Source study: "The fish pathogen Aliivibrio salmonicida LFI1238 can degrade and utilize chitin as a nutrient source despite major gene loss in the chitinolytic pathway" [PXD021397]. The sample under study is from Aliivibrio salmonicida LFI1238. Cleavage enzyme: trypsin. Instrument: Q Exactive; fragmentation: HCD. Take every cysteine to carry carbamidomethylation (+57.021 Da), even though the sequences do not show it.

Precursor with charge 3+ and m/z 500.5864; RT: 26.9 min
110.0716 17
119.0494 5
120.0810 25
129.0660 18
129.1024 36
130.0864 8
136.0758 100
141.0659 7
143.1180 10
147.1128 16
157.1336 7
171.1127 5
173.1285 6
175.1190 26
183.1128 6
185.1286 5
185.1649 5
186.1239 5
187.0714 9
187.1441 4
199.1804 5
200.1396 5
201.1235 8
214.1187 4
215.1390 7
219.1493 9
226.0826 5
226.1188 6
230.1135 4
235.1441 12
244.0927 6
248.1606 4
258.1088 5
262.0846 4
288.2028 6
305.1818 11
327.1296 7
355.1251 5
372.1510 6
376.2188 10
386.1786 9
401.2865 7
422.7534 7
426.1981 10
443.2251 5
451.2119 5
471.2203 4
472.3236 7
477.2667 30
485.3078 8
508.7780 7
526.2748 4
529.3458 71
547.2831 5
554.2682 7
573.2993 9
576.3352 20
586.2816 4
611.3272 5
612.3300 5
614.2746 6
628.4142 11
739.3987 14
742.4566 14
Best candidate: CTIESGLYVTAGTK [near certain]
Formula: C64H106N16O23S
Precursor mass error: +2.4 ppm
Bond coverage: 8 of 13
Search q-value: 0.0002
Source protein: 2,3,4,5-tetrahydropyridine-2,6-dicarboxylate N-succinyltransferase (dapD, B6EGE4)
Location: 282-295
Neutral mass: 1498.737 Da
Annotated peaks: y1-H2O (129.1024); y1-NH3 (130.0864); immonium Y (136.0758); y1 (147.1128); int(TAG) (230.1135); y2 (248.1606); b2 (262.0846); y3 (305.1818); y4 (376.2188); y5 (477.2667); y6 (576.3352); y12-NH3++ (611.3272); y7 (739.3987)